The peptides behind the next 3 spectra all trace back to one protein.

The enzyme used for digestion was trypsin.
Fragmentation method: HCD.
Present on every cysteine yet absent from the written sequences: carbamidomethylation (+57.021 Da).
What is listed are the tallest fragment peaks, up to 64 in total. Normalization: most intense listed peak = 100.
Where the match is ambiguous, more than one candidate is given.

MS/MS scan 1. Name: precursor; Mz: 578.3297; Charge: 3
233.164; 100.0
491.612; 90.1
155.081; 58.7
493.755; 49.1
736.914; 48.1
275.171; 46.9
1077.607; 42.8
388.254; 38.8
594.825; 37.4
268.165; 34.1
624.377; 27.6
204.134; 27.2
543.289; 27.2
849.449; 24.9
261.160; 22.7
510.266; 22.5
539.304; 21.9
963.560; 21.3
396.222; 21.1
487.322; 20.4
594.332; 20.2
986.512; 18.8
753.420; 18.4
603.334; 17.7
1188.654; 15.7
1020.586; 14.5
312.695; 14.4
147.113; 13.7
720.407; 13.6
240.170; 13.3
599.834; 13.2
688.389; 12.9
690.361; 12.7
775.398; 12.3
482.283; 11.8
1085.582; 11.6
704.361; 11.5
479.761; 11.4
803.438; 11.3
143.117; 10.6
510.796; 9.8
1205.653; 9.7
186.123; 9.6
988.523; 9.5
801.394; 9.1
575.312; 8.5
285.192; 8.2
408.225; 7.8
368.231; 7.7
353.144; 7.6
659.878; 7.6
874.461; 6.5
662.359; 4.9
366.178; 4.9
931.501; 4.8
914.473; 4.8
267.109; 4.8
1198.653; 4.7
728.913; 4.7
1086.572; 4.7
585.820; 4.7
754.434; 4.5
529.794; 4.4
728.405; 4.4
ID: IFPGIQGGPLEHVIAGK
Confidence in the match: 0.99
Peaks accounted for: {"y1": 147.113, "int. PG": 155.081, "y2-H2O": 186.123, "y2": 204.134, "a2": 233.164, "b2": 261.160, "int. EH": 267.109, "int. PGI": 268.165, "y3": 275.171, "y6++": 312.695, "int. EHV": 366.178, "y4": 388.254, "int. PGIQ": 396.222, "y9++": 482.283, "y5": 487.322, "y15+++": 491.612, "int. PGIQGG": 510.266, "y10++": 510.796, "y11++": 539.304, "y12-H2O++": 594.332, "y12-NH3++": 594.825, "y12++": 603.334, "y6": 624.377, "y13++": 659.878, "y14++": 688.389, "y15-NH3++": 728.405, "y15-NH3++ isotope": 728.913, "y15++": 736.914, "y7": 753.420, "b9-H2O": 849.449, "y9": 963.560, "y10": 1020.586, "y11": 1077.607, "y12": 1205.653}

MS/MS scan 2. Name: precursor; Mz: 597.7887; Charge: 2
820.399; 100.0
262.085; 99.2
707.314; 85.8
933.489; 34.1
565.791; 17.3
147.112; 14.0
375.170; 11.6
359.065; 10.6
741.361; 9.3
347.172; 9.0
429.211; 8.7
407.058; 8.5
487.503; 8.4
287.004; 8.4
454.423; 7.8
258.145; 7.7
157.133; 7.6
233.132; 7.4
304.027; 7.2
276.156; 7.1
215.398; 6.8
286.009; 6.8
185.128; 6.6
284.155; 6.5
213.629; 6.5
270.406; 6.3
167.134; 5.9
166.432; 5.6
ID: GGM[Oxidation]ILTNSEEK
Confidence in the match: 0.99
Peaks accounted for: {"y1": 147.112, "y2-H2O": 258.145, "b3": 262.085, "y2": 276.156, "a4": 347.172, "b4": 375.170, "precursor-CH4SO++": 565.791, "y6": 707.314, "y7": 820.399, "y8": 933.489}

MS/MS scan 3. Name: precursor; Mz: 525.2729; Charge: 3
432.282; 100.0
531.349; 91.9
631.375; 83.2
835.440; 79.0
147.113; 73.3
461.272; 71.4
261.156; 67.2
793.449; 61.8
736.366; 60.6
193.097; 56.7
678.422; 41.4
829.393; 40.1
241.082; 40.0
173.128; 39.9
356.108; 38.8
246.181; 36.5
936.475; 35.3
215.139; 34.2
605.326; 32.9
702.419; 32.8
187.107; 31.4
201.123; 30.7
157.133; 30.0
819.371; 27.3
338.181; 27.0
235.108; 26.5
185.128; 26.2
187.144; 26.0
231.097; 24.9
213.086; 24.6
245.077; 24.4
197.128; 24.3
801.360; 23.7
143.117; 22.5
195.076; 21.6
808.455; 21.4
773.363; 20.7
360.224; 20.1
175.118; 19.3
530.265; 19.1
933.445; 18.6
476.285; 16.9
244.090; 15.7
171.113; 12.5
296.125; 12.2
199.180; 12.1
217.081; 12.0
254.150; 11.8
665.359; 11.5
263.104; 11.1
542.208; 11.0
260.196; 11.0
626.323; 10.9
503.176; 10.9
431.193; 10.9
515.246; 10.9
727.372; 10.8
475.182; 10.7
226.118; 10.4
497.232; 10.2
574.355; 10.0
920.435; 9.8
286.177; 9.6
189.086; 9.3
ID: LAENSLDEAGITVNK
Confidence in the match: 0.99
Peaks accounted for: {"y1": 147.113, "a2": 157.133, "b2": 185.128, "y2": 261.156, "a3": 286.177, "y3": 360.224, "y4": 461.272, "b5-H2O": 497.232, "b5": 515.246, "y5": 574.355, "y6": 631.375, "y7": 702.419}

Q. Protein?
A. Serine hydroxymethyltransferase (glyA, Q6MLK1, Bdellovibrio bacteriovorus).

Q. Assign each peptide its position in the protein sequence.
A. GGMILTNSEEK (237-247), IFPGIQGGPLEHVIAGK (255-271), LAENSLDEAGITVNK (331-345).

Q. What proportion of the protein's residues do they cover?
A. 10% coverage, from 43 of 415 residues.